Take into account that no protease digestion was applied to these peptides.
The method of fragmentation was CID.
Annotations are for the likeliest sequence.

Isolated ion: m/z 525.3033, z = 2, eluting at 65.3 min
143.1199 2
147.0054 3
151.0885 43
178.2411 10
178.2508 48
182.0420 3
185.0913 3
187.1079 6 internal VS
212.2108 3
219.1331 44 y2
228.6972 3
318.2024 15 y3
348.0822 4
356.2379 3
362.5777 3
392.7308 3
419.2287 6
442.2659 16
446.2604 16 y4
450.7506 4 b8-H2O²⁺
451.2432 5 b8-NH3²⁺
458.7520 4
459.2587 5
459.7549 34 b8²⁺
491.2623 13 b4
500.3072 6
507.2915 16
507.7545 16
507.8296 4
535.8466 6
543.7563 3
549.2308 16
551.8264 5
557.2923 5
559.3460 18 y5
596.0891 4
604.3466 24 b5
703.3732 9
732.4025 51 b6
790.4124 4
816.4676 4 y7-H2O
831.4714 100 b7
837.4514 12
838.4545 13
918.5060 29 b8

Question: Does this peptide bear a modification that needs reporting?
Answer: The answer is no.

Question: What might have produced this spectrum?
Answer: KSFQLQVSL (confidence 0.99)

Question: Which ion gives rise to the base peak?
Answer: The peak at m/z 831.4714 comes from b7, that is, the first 7 residues (KSFQLQV), charge 1+.

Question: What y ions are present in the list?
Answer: y2, y3, y4 and y5.

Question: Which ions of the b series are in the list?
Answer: b4, b5, b6, b7 and b8.

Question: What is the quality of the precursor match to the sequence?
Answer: Taking 525.3031 as the calculated m/z, the error equals +0.3 ppm.